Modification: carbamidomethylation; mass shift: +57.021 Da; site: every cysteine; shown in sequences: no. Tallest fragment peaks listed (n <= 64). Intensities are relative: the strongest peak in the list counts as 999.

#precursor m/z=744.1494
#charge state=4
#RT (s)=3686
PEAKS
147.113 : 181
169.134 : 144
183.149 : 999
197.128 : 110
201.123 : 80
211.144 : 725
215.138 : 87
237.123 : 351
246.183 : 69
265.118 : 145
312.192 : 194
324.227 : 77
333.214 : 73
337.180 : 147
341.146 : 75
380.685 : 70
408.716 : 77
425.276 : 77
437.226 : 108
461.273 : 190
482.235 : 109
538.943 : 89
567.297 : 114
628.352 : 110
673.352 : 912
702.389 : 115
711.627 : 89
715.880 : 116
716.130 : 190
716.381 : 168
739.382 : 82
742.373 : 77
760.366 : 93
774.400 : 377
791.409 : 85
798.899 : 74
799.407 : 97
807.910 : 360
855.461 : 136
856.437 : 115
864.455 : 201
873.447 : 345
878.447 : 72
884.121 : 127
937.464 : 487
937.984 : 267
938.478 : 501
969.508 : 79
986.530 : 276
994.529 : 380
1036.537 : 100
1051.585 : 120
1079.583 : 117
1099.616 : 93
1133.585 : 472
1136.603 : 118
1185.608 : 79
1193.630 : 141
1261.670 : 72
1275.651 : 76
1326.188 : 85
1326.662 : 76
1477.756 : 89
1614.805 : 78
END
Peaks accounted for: y1 +K (147.11), y2 +V (246.18), y3 +S (333.21), y4 +Q (461.27), y6 +PD (673.35), y6(2+) (337.18), y7 +T (774.40), y8 +Y (937.46), y9 +V (1036.54), y10 +P (1133.59), y10(2+) (567.30), y11 +K (1261.67), y13 +TD (1477.76), y13(2+) (739.38), y14 +H (1614.81), y14(2+) (807.91), y14(3+) (538.94), y15(2+) +I (864.46), y16(2+) +F (937.98), y17(2+) +L (994.53), y19(2+) +GI (1079.58), y20(2+) +N (1136.60), y21(2+) +N (1193.63), y23(3+) +TY (884.12), y25(4+) +PI (715.88), b2 +IP (211.14), b3 +I (324.23), b4 +T (425.28), b6 +YN (702.39), b8 +NG (873.45), b9 +I (986.53), b10 +L (1099.62), y14-18(2+) (798.90), b7-17 (799.41), b9-17 (969.51), a2 (183.15), int. PV-28 (169.13), int. PV (197.13), int. IT (215.14), int. TY-28 (237.12), int. TY (265.12), int. PIT (312.19), int. PDQ (341.15), int. HTDK (482.24), y25(4+) isotope (716.13), y25(4+) 2nd isotope (716.38), y16(2+) isotope (938.48)
Putative peptide: IPITYNNGILFIHTDKPVYTPDQSVK 99%
Chemical formula: C138H213N33O40
Theoretical neutral mass: 2972.5648 Da
Precursor mass error: +1.3 ppm
Explained intensity: 87%
Backbone bonds with an ion: 23 of 25
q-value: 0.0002
Order not fixed by the main ion series: T14-D15, P21-D22

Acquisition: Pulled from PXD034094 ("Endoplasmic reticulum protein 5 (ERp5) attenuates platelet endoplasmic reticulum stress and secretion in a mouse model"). Taxonomy: Mus musculus. Conditions of this sample: genotype: wild type; material: platelet releasate; treatment: thrombin 0.5 U/ml; time: 5 min; sex: male. Protein cleavage by trypsin. Spectra were acquired by HCD fragmentation; the instrument was Q Exactive HF.